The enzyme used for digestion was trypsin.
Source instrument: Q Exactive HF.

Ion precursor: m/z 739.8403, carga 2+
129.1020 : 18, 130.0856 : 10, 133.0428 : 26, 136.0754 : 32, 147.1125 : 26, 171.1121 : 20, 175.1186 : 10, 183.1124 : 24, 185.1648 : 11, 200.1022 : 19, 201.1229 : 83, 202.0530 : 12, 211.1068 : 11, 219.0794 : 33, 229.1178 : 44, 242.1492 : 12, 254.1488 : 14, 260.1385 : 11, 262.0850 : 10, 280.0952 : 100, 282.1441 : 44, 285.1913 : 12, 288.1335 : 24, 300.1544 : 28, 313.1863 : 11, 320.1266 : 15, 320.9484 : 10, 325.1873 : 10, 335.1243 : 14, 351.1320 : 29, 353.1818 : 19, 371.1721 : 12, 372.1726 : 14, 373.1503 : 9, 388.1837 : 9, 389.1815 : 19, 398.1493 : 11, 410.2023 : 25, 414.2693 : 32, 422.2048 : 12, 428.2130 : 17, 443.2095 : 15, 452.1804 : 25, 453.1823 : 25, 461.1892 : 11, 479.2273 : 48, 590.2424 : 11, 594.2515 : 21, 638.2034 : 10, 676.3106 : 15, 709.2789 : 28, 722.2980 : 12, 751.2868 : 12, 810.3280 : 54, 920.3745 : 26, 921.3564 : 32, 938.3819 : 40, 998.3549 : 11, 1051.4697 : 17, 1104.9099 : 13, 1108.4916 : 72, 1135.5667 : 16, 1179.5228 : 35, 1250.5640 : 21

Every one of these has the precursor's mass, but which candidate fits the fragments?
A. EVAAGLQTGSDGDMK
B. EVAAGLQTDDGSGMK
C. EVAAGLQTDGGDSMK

Answer: B
Matching b and y ions: 11 for A, 14 for B and 12 for C.

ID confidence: confident, 99%
Peak labels:
ion	m/z
a2	201.1229
y11	1108.4916
y8	810.3280
y5	479.2273
b3-H2O	282.1441
b2	229.1178
y9	938.3819
y12	1179.5228
y9-NH3	921.3564
b3	300.1544
y7	709.2789
y9-H2O	920.3745
y1	147.1125
b5-H2O	410.2023
y13	1250.5640
y6	594.2515
internal-VA	171.1121
b4-H2O	353.1818
internal-AAG	200.1022
y1-H2O	129.1020
b5	428.2130
y10	1051.4697
y4	422.2048
internal-LQ	242.1492
b2-H2O	211.1068
internal-AAGL	313.1863
y1-NH3	130.0856